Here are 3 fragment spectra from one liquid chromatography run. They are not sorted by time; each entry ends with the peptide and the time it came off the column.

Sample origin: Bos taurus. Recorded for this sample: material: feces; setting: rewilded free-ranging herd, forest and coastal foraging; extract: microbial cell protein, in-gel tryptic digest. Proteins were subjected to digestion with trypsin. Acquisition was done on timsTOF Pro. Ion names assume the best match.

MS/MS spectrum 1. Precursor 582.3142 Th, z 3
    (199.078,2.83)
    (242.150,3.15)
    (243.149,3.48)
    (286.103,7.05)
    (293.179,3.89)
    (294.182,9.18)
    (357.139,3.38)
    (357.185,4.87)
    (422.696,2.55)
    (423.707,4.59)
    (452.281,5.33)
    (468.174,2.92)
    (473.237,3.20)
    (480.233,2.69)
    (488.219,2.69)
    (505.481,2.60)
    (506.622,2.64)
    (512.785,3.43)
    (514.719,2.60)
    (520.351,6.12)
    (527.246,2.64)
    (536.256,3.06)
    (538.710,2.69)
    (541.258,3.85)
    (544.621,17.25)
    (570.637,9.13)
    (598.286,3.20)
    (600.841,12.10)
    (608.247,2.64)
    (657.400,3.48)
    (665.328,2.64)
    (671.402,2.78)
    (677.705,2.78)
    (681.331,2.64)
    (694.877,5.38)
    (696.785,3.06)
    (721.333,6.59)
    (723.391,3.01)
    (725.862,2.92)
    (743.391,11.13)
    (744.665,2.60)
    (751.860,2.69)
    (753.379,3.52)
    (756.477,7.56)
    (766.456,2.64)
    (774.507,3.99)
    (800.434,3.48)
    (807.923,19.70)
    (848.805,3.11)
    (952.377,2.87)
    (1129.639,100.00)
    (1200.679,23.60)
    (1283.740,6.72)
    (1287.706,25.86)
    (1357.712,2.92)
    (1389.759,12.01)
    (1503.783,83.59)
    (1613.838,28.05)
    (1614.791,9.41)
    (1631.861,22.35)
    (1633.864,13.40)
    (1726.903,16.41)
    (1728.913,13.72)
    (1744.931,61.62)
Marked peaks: y2 294.18 | y4 520.35 | y5 657.40 | y6 756.48 | y7 2+ 452.28 | y9 1129.64 | y10 1200.68 | y10 2+ 600.84 | y11 1287.71 | y12 2+ 694.88 | y13 1503.78 | y14 1631.86 | y14 3+ 544.62 | b2 242.15 | y13-H2O 2+ 743.39 | y14-H2O 1613.84 | y14-NH3 1614.79 | y14-NH3 2+ 807.92 | b5-H2O 527.25 | b6-H2O 598.29 | precursor 1744.93 | internal PEFV 473.24
Top hit: LQDTSAPEFVHIIFK [99%]
RT: 63.0 min

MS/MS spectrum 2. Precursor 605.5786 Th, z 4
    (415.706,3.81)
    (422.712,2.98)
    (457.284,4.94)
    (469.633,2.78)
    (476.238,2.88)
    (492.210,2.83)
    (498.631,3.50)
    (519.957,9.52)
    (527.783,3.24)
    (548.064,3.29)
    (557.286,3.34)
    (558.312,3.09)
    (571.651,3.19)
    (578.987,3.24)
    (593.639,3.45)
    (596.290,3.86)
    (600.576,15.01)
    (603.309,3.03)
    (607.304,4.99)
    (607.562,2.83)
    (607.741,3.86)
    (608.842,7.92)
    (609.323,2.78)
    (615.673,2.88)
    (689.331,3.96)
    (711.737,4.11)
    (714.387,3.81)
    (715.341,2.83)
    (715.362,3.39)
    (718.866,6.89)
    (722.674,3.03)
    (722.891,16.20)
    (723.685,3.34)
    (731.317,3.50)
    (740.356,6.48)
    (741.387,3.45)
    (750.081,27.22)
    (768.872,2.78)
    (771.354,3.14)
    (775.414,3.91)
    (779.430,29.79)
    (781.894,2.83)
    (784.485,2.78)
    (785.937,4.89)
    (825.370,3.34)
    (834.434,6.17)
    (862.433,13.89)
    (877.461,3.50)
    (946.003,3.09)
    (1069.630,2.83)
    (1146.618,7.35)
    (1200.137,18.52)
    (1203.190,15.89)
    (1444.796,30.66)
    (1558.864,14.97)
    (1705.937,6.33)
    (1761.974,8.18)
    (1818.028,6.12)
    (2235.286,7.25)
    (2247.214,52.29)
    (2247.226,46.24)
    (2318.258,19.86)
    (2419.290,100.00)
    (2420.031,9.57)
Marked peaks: y4 457.28 | y9 1069.63 | y10 2+ 608.84 | y12 1444.80 | y12 2+ 722.89 | y13 2+ 779.43 | y13 3+ 519.96 | y15 1761.97 | y16 2+ 946.00 | y19 2247.21 | y20 2318.26 | b7 715.36 | b8 862.43 | b13 2+ 740.36 | y12-NH3 2+ 714.39 | b8-H2O 2+ 422.71 | a8 834.43 | precursor 2419.29
Top hit: TADKIEGFLDIM(ox)EIKEIRPGK [99%]
RT: 54.7 min

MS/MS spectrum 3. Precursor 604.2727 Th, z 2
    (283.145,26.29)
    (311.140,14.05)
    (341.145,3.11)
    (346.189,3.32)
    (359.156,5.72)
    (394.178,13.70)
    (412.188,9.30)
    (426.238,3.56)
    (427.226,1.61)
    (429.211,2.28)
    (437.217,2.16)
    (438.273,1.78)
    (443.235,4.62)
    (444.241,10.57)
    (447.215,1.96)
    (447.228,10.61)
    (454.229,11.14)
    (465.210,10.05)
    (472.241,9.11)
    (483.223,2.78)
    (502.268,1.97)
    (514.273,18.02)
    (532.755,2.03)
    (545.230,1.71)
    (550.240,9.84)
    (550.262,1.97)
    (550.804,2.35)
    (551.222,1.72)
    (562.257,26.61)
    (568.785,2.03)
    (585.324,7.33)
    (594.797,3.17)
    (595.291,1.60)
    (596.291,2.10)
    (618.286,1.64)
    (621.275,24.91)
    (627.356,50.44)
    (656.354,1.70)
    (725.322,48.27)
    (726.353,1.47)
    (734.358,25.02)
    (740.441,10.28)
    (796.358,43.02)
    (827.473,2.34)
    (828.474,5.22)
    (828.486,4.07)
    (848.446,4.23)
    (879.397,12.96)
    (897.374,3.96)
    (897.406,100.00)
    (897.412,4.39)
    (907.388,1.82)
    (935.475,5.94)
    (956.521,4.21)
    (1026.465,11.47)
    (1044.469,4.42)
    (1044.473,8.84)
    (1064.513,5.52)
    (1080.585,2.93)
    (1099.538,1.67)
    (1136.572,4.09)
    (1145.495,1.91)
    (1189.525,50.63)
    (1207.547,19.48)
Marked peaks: y4 447.23 | y5 562.26 | y6 725.32 | y7 796.36 | y8 897.41 | y9 1044.47 | b2 311.14 | b3 412.19 | b4 483.22 | y5-NH3 545.23 | y8-H2O 879.40 | y9-H2O 1026.47 | b3-H2O 394.18 | b4-H2O 465.21 | a2 283.15
Top hit: YFTAYDTNGR [99%]
RT: 22.6 min